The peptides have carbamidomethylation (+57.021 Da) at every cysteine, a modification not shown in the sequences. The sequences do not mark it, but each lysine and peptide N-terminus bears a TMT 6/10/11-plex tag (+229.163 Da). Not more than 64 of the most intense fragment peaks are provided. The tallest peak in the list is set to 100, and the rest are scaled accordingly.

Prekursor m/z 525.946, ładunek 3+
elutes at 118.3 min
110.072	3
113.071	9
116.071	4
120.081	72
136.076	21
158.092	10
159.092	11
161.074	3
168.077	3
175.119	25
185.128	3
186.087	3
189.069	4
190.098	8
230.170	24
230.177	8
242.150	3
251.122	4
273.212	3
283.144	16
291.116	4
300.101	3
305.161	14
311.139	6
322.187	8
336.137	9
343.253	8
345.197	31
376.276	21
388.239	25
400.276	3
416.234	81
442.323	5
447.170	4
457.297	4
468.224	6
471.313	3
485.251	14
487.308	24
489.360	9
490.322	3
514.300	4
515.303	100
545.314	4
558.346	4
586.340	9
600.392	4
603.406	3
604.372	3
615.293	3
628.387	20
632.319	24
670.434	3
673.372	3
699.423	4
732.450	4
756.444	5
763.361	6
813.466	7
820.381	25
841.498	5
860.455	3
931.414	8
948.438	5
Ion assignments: 515.303 is b3; 416.234 is b2; 120.081 is F immonium; 345.197 is b1; 820.381 is y6; 388.239 is a2; 175.119 is y1; 487.308 is a3; 632.319 is y4; 230.170 is intact tag; 136.076 is Y immonium; 628.387 is b4; 283.144 is internal FY-CO; 305.161 is y2-NH3; 485.251 is y3; 158.092 is y1-NH3; 336.137 is internal GMF; 931.414 is y7-NH3; 322.187 is y2; 813.466 is b6; 311.139 is internal FY; 468.224 is y3-NH3; 763.361 is y5; 948.438 is y7; 756.444 is b5; 189.069 is internal GM; 600.392 is a4; 242.150 is internal LQ; 161.074 is internal GM-CO; 615.293 is y4-NH3; 186.087 is internal QG
What it could be:
* DAVLQGMFYFR: very high, 99%
Elemental formula: C71[13C]4H111N16[15N]O18S
Calculated monoisotopic mass: 1574.8118 Da
Bond coverage: 10 of 10
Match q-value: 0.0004
Protein: Glutamate--cysteine ligase catalytic subunit (GCLC, P48506)
Location: 477-487
Measured neutral mass: 1574.816 Da
Order not fixed by the main ion series: none

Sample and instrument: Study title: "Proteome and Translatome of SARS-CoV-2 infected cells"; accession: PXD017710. Biological source: Homo sapiens. Experimental condition: run type: fraction series; material: cells; fraction: 7. Protein cleavage by trypsin. Acquisition: HCD on Q Exactive HF.